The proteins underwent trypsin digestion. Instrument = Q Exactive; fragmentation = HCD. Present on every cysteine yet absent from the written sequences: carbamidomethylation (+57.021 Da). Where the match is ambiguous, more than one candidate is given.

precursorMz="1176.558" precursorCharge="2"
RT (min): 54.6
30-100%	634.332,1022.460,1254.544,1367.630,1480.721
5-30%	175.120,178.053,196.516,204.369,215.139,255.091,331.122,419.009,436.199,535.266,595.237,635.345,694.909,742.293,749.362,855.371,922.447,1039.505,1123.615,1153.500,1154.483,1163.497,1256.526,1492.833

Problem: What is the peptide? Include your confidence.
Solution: EITNDGELILTMSADDVVCTR (99%)

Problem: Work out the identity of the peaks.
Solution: y1 at 175.12 | a2 at 215.14 | y3 at 436.20 | y4 at 535.27 | y5 at 634.33 | b7-NH3 at 742.29 | y6 at 749.36 | b8-NH3 at 855.37 | y9 at 1022.46 | y10 at 1153.50 | y11 at 1254.54 | y12 at 1367.63 | y13 at 1480.72

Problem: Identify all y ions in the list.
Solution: y1, y3, y4, y5, y6, y9, y10, y11, y12 and y13.

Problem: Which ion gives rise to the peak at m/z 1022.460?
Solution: The peak at m/z 1022.460 is the ion y9, which here means the last 9 residues (SADDVVCTR), charge 1+.

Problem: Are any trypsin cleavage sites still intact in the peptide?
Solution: Missed sites: 0.